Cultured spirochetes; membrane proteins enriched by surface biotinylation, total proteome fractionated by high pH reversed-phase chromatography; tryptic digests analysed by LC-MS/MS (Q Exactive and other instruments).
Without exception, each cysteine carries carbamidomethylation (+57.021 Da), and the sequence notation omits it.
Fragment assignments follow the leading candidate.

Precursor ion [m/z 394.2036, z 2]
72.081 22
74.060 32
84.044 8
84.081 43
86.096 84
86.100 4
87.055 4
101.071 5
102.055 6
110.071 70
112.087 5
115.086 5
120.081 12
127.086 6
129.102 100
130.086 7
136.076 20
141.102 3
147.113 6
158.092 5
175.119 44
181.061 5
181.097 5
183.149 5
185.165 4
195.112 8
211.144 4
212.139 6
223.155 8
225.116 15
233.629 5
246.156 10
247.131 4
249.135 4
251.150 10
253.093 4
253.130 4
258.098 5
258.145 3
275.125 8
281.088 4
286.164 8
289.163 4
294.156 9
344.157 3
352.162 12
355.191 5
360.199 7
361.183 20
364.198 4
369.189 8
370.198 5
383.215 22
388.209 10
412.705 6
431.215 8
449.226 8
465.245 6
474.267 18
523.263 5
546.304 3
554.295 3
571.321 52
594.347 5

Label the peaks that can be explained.
y1 = 175.119; y2 = 246.156; y3 = 361.183; y4 = 474.267; y1-NH3 = 158.092; y3-NH3 = 344.157; Imm-V = 72.081; Imm-L/I = 86.096; Imm-R-NH3 = 112.087

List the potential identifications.
1) [Acetyl]-GDVLN[Deamidated]AR (probable, 90%)

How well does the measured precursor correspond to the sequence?
Taking 394.2009 as the calculated m/z, the error equals +6.9 ppm.

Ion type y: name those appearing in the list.
y1, y2, y3 and y4.

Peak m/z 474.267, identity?
Ion y4 is the peak at m/z 474.267: the last 4 residues (LNAR), charge 1+.